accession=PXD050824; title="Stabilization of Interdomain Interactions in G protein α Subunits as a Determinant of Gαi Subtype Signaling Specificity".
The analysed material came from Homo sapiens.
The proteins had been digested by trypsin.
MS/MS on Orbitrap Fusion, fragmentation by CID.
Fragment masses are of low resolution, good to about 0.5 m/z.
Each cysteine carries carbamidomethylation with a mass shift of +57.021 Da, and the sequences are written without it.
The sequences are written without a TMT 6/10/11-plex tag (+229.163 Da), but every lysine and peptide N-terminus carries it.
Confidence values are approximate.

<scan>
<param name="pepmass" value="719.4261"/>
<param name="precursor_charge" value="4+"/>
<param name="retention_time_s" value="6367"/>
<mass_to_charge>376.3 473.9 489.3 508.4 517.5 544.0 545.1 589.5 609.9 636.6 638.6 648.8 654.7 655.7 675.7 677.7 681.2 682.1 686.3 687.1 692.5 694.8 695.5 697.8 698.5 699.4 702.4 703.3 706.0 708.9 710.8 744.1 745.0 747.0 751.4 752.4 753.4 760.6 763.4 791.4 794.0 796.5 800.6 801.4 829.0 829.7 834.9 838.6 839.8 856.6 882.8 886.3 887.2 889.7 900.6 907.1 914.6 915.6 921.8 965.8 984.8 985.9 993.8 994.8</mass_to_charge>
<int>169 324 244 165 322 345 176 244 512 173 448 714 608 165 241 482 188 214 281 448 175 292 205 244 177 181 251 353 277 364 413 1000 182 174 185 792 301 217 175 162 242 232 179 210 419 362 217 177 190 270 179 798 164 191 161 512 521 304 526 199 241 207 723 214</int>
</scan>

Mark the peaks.
376.3 -> y1 +K, 489.3 -> y2 +L, 914.6 -> y6, 636.6 -> y7++ +K, 829.0 -> y11++, 886.3 -> y12++ +N, 921.8 -> y13++ +A, 993.8 -> y15++ +GS, 589.5 -> b3 +VFI, 752.4 -> b4 +Y, 889.7 -> b5 +H, 473.9 -> b6++ +G, 517.5 -> b7++ +S, 609.9 -> b9++ +AN, 638.6 -> b10++ +G, 694.8 -> b11++ +I, 654.7 -> b14+++ +NTK, 687.1 -> y8++ or b15+++, 753.4 -> b4 iso1, 915.6 -> y6 iso1

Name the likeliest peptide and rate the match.
VFIYHGSANGINTKPTQVLK
Estimated probability: 99%

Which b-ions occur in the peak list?
b3, b4, b5, b6, b7, b9, b10, b11 and b14.

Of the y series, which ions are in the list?
y1, y2, y6, y7, y11, y12, y13 and y15.

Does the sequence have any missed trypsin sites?
No missed cleavages.